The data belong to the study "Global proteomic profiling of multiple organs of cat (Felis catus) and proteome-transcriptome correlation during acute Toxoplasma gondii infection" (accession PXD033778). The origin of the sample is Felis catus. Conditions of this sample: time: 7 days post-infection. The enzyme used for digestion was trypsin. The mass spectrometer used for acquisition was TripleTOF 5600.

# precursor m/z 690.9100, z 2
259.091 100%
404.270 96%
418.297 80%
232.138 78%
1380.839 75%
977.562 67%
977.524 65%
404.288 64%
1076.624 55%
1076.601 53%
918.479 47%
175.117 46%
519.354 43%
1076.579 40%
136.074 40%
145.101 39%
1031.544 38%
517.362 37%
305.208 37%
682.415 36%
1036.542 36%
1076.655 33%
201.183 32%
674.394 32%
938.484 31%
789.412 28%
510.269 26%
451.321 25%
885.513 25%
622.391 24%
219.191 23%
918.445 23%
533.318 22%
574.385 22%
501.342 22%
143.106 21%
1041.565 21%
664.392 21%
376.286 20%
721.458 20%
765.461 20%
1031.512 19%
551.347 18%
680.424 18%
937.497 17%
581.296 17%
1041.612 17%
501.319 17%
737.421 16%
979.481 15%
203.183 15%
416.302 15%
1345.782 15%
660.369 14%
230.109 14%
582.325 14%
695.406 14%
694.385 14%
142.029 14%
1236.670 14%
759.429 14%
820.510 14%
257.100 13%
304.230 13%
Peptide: [iTRAQ8plex]-VFAVVITDGR
Match confidence: high, 99%
Not ruled out: none
PTMs: an iTRAQ 8-plex tag on the N-terminus
Theoretical neutral mass: 1379.8080 Da
Matched intensity: 21%
Backbone bonds with an ion: 7 of 9
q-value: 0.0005
Organism: Felis catus
Stretches of unproven order: I6-D8
Peak identities: y1 175.117 | y2 232.138 | intact tag 305.208 | a1 376.286 | b1 404.288 | b2 551.347 | b3 622.391 | y6 660.369 | b4 721.458 | y7 759.429 | b5 820.510 | y9 977.524